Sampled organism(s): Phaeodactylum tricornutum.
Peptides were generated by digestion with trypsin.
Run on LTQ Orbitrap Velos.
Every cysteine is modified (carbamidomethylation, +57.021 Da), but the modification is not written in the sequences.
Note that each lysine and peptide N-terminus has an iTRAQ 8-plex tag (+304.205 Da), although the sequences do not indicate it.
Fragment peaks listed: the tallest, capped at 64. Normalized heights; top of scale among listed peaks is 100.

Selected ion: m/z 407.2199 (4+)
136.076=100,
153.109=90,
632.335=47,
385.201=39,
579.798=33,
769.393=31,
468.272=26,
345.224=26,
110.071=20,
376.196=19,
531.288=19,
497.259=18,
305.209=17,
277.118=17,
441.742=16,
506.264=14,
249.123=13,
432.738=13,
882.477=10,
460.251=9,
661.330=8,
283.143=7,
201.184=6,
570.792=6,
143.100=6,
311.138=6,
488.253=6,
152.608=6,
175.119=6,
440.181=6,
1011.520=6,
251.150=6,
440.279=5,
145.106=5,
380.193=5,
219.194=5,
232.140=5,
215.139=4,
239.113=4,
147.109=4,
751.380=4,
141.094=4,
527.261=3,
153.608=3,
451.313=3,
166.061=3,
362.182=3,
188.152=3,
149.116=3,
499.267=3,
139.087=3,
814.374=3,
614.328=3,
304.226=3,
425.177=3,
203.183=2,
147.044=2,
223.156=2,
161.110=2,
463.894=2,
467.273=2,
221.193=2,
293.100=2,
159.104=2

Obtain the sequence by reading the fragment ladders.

The precursor at m/z 407.2199 with charge 4+ has a neutral mass of 1624.850 Da.

The y series goes from the C-terminus, and its starting value is water plus a proton (19.018):
y1 175.119: +156.101 = R
y2 232.140: +57.021 = G
y3 345.224: +113.084 = L/I
y4 460.251: +115.027 = D
y5 531.288: +71.037 = A
y6 632.335: +101.047 = T
y7 769.393: +137.058 = H
y8 882.477: +113.084 = L/I
y9 1011.520: +129.043 = E
Between the last y ion and the whole peptide (MH+): 614.34 = tentatively F + Y, after taking off the terminal +304.21, order unknown

Reading, N- to C-terminus: {614.34}ELHTADLGR (unresolved stretches are given as masses). Each L may be isoleucine.

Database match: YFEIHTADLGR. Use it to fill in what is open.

The gap of 614.34 is [iTRAQ8plex]-YF, calculated 614.337.
Calculated mass 1624.852 Da; observed 1624.850 Da.

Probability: 0.99
Interpreted peaks: 110.071 imm H | 136.076 imm Y | 175.119 y1 | 223.156 int. IH-CO | 232.140 y2 | 239.113 int. HT | 249.123 int. FE-CO | 251.150 int. IH | 277.118 int. FE | 345.224 y3 | 362.182 int. EIH-H2O | 376.196 y7-H2O 2+ | 380.193 int. EIH | 385.201 y7 2+ | 425.177 int. HTAD | 432.738 y8-H2O 2+ | 440.279 a1 | 441.742 y8 2+ | 460.251 y4 | 468.272 b1 | 497.259 y9-H2O 2+ | 506.264 y9 2+ | 527.261 int. FEIH | 531.288 y5 | 570.792 y10-H2O 2+ | 579.798 y10 2+ | 614.328 y6-H2O | 632.335 y6 | 751.380 y7-H2O | 769.393 y7 | 882.477 y8 | 1011.520 y9